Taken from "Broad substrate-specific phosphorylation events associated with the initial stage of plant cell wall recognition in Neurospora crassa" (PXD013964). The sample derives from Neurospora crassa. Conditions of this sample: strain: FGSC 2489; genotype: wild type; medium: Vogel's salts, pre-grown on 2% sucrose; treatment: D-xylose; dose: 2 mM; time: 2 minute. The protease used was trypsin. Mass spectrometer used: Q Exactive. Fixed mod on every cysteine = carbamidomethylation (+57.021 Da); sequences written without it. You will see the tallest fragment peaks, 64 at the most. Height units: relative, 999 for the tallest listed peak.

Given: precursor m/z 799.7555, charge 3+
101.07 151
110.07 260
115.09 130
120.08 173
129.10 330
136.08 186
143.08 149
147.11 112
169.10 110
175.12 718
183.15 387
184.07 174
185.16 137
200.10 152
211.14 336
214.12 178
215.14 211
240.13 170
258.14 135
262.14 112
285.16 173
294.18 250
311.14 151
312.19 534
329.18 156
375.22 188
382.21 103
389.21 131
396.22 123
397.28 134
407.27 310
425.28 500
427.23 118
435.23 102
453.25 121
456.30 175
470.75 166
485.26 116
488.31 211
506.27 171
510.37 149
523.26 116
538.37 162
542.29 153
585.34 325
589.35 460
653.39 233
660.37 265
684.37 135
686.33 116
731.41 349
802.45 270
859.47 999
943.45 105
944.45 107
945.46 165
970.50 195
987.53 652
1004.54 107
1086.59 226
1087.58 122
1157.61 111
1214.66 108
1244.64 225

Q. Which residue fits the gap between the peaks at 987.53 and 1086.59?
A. Gap of 99.06 observed, consistent with residue mass 99.07 for valine (V).

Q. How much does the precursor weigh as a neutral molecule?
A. In daltons, 2396.245, from (m/z − 1.00728) × 3.

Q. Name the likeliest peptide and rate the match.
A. EKAAAAAAAAQGAASAVQGAAATVVDR
Estimated confidence: high, 99%

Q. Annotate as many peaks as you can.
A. 859.47 = y(9), 175.12 = y(1), 987.53 = y(10), 731.41 = y(7), 802.45 = y(8), 660.37 = y(6), 1086.59 = y(11), 970.50 = y(10)-NH3, 214.12 = AAA internal, 285.16 = VQG internal, 506.27 = b(12)^2, 240.13 = b(2)-H2O, 329.18 = b(3), 542.29 = b(6), 200.10 = GAA internal, 101.07 = imm Q, 258.14 = b(2), 684.37 = b(8), 389.21 = y(3), 453.25 = b(5)-H2O, 485.26 = y(10)-H2O^2, 382.21 = b(4)-H2O

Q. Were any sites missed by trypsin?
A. The peptide has 1, after K2.